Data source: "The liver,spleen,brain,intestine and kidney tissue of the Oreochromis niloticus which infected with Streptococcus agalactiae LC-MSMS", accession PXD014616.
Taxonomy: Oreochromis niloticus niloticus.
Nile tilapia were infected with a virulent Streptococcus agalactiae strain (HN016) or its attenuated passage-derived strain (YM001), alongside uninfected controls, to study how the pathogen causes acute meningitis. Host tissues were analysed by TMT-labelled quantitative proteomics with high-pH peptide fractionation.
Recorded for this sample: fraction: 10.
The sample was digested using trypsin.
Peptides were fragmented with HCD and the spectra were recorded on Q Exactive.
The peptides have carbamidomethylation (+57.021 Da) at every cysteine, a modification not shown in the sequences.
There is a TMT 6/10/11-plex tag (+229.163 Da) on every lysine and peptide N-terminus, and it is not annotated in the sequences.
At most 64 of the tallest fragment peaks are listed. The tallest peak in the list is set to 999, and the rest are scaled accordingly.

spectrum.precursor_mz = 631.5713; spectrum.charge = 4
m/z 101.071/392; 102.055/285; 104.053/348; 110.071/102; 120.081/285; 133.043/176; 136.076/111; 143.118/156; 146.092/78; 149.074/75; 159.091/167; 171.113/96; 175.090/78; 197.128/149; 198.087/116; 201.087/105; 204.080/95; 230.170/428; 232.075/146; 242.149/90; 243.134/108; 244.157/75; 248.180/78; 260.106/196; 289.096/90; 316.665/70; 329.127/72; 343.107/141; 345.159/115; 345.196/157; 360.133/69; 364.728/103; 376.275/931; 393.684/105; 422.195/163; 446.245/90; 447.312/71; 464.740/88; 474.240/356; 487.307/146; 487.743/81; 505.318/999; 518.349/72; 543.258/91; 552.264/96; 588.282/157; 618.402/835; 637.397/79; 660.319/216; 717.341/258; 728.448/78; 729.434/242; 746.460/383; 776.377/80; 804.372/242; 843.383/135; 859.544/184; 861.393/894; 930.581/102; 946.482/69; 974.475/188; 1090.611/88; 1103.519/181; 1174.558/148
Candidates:
  DEWGSGLEAMQCALQLEK 0.99
Mods: only the fixed ones
Share of listed intensity explained: 81%
Bond coverage: 16 of 17
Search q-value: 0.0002
Order taken from the database: M10-Q11
Explained peaks:
immonium Q	101.07
immonium E	102.06
immonium M	104.05
immonium C(cam)	133.04
GL-CO internal	143.12
immonium W	159.09
GL internal	171.11
EA internal	201.09
CA-CO internal	204.08
tag ion	230.17
CA internal	232.08
LQ internal	242.15
LE internal	243.13
y2-H2O++	244.16
MQ internal	260.11
QC internal	289.10
CAL internal	345.16
b1+	345.20
QCA internal	360.13
y4-H2O++	364.73
y1+	376.28
a2+	446.25
b2+	474.24
y2-H2O+	487.31
y2+	505.32
y3+	618.40
b3+	660.32
b4+	717.34
y4-H2O+	728.45
y4-NH3+	729.43
y4+	746.46
a5+	776.38
b5+	804.37
b6-H2O+	843.38
y5+	859.54
b6+	861.39
y6+	930.58
a7+	946.48
b7+	974.48
y7+	1090.61
b8+	1103.52
b9+	1174.56